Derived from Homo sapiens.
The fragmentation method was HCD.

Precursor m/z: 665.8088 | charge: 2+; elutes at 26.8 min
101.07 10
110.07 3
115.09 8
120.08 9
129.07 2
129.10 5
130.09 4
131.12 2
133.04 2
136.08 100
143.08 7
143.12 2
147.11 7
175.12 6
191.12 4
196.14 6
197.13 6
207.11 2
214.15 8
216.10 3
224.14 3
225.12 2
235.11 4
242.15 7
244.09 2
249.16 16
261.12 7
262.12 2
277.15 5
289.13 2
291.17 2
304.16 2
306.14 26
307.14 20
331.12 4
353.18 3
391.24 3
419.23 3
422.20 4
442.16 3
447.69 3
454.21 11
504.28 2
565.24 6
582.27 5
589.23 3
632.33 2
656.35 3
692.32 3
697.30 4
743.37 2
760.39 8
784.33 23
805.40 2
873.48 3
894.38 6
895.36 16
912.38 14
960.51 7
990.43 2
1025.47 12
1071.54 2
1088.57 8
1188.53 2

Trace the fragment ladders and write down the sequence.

The neutral mass calculated from the precursor m/z 665.8088 and charge 2+ is 1329.603 Da.

Reading the y ions from the C-terminus, with water plus a proton (19.018) as the start:
y1 147.11: +128.09 = K
y2 307.14: +160.03 = C(+57.02)
y3 454.21: +147.07 = F
y4 582.27: +128.06 = Q
y5 697.30: +115.03 = D
y6 784.33: +87.03 = S
y7 912.38: +128.05 = Q
y8 1025.47: +113.09 = L/I
y9 1188.53: +163.06 = Y
Taking the last y ion from MH+ leaves 142.08 = tentatively A + A

In the b series, reading runs from the N-terminus and begins at a proton (1.007):
b2 143.08: +142.07 = tentatively A + A
b3 306.14: +163.06 = Y
b4 419.23: +113.09 = L/I

So far the sequence reads [gap 142.07]YLQSDQFC[+57.0215]K, with masses in place of the unread parts. I and L are not distinguished.

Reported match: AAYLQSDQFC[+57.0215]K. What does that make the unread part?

- AA: calculated 142.074, observed 142.07
Calculated mass 1329.602 Da; observed 1329.603 Da.

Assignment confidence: 0.99
Assigned peaks:
147.11	y1
307.14	y2
454.21	y3
582.27	y4
697.30	y5
784.33	y6
912.38	y7
1025.47	y8
1188.53	y9
143.08	b2
306.14	b3
419.23	b4
129.10	y1-H2O
130.09	y1-NH3
289.13	y2-H2O
565.24	y4-NH3
894.38	y7-H2O
895.36	y7-NH3
447.69	y7-H2O++
115.09	a2
391.24	a4
207.11	AY-CO internal
216.10	QS internal
235.11	AY internal
244.09	DQ internal
249.16	YL-CO internal
277.15	YL internal
331.12	QSD internal
101.07	imm Q
120.08	imm F
133.04	imm C(cam)
136.08	imm Y
Likely co-fragmented peptide: QIQSIQQSIER, 2+, precursor 665.36. Ions: y1 175.12, b2 242.15, y2 304.16, y4 504.28, y5 632.33, y6 760.39, y7 873.48, y8 960.51, y9 1088.57